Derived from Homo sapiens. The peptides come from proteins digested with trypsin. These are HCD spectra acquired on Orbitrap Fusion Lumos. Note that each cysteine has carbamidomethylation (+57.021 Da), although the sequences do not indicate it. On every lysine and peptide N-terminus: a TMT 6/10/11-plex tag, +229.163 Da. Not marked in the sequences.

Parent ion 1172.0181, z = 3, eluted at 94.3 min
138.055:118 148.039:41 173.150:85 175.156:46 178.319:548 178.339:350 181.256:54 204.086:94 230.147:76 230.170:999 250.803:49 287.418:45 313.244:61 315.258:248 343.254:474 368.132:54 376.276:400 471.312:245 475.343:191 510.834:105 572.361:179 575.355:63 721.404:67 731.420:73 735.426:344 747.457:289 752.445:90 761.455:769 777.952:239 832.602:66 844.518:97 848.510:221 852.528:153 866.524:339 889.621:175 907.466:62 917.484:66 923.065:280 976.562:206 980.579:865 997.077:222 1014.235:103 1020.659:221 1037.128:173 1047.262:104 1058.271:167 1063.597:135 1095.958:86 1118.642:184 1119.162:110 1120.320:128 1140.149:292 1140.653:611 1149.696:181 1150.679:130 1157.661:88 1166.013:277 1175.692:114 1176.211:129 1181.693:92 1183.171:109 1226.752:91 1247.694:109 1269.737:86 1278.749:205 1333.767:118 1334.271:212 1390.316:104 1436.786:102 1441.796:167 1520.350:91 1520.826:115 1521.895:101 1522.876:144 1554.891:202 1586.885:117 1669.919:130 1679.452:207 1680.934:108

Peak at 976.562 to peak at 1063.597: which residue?
The step is 87.035; serine (S) has residue mass 87.032 and matches it.

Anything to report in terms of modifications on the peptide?
Nope.

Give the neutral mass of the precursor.
The value is 3513.032 Da, the product of (m/z − 1.00728) and 3.

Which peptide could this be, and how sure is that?
1. IQTYLQSTKPIIDLYEEMGKVK (almost certain)

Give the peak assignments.
230.170,whole tag
315.258,a(1)
343.254,b(1)
376.276,y(1)
471.312,b(2)
475.343,y(2)
510.834,y(5)++
572.361,b(3)
575.355,y(6)++
721.404,y(8)++
735.426,b(4)
752.445,b(9)-H2O++
761.455,b(9)++
777.952,y(9)++
832.602,y(3)
848.510,b(5)
866.524,b(11)++
889.621,y(4)
923.065,b(12)++
976.562,b(6)
980.579,b(13)++
997.077,y(13)++
1020.659,y(5)
1037.128,b(14)++
1063.597,b(7)
1118.642,b(15)++
1149.696,y(6)
1166.013,parent-H2O+++
1175.692,y(14)++
1183.171,b(16)++
1247.694,b(17)++
1269.737,y(16)++
1278.749,y(7)
1333.767,y(17)++
1334.271,y(17)++ isotope
1390.316,y(18)++
1441.796,y(8)
1520.350,b(20)++
1521.895,b(9)
1554.891,y(9)
1669.919,y(10)

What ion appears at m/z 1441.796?
The peak at m/z 1441.796 is y(8): the last 8 residues (YEEMGKVK), charge 1+.

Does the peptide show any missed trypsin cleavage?
Yes: after K20 (1 in all).

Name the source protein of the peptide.
UMP-CMP kinase (CMPK1, P30085), residues 152 to 173.